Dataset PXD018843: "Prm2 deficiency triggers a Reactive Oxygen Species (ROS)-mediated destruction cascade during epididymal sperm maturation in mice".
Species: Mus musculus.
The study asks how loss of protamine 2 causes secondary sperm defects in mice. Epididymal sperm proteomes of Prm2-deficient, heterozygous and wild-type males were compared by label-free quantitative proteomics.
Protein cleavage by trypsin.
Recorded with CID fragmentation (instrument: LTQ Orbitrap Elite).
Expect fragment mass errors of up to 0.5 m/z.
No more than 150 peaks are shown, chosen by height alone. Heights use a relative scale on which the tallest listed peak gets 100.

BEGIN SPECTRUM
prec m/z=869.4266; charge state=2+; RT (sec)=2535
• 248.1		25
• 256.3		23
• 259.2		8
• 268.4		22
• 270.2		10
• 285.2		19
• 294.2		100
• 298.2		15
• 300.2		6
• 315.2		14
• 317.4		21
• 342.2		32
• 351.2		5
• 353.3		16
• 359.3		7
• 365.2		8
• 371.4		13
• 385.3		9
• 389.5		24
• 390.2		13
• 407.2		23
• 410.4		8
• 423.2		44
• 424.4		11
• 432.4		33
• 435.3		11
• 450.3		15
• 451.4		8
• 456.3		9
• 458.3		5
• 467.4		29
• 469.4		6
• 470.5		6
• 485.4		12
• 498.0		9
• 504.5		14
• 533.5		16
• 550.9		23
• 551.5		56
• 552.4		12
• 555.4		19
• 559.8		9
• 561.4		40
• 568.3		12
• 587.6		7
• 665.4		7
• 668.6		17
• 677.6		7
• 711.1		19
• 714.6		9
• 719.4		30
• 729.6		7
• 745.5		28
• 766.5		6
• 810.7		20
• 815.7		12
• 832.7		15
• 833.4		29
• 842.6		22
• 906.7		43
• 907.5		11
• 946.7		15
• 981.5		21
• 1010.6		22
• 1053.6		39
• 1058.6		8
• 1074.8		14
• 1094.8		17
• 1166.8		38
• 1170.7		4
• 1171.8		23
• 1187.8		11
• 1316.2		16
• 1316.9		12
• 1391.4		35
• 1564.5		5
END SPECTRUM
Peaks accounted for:
- y2, 294.2
- y3, 423.2
- y4, 551.5
- y7, 906.7
- y8, 1053.6
- y9, 1166.8
- b7, 832.7
- b8, 946.7
- b9, 1074.8
- b10, 1187.8
- b10-NH3, 1170.7
- y4 iso1, 552.4
- y7 iso1, 907.5
Candidate: TEVEILM[+15.9949]NQIQEM[+15.9949]K - 98%
Formula: C72H124N18O27S2
Precursor mass error: +3.6 ppm
Bond coverage: 8 of 13
From protein: C-type lectin domain family 2, member m (Clec2m, Q8C634)
Location: 113-126
Taxon: Mus musculus
Precursor neutral mass: 1736.839 Da